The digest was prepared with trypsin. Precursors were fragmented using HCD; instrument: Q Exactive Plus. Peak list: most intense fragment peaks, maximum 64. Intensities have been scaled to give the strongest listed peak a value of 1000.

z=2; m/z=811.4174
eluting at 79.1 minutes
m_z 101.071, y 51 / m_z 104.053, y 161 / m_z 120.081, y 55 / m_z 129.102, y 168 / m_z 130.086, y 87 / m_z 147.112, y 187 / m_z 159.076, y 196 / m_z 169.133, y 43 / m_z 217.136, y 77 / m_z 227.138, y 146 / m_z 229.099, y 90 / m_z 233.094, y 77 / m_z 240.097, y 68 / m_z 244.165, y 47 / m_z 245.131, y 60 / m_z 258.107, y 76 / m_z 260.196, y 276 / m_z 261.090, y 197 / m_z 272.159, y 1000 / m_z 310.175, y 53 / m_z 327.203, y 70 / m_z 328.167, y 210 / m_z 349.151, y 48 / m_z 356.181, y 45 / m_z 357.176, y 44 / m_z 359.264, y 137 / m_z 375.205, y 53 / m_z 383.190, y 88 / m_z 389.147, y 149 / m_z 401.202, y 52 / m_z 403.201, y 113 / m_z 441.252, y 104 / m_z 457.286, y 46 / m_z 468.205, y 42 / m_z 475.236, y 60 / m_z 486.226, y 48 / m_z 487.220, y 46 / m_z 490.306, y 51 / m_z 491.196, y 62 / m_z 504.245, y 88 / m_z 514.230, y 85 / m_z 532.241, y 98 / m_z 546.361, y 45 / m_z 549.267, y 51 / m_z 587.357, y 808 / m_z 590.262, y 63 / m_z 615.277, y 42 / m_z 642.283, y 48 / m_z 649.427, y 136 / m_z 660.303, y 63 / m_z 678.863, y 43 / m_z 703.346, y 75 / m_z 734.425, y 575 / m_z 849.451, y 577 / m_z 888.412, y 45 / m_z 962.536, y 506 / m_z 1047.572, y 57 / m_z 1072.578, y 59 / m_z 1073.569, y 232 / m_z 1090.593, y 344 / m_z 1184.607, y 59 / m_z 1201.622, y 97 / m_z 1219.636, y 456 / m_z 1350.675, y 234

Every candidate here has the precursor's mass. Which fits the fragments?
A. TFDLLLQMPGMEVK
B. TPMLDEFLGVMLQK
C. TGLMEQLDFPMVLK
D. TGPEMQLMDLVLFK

C fits best.

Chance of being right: 0.99
Explained peaks:
mz,ion
101.071,Imm-Q
104.053,Imm-M
120.081,Imm-F
129.102,y1-18
130.086,y1-17
147.112,y1
159.076,b2
217.136,internal LM-28
229.099,internal PM
233.094,internal ME-28
240.097,internal EQ-18
244.165,a3
245.131,internal LM
258.107,internal EQ
260.196,y2
261.090,internal ME
272.159,b3
328.167,internal PMV
357.176,internal QLD
359.264,y3
375.205,a4
389.147,internal MEQ
403.201,b4
441.252,internal PMVL
475.236,internal FPMV
490.306,y4
491.196,internal DFPM
504.245,a5
514.230,b5-18
532.241,b5
587.357,y5
660.303,b6
734.425,y6
849.451,y7
888.412,b8
962.536,y8
1072.578,y9-18
1073.569,y9-17
1090.593,y9
1201.622,y10-18
1219.636,y10
1350.675,y11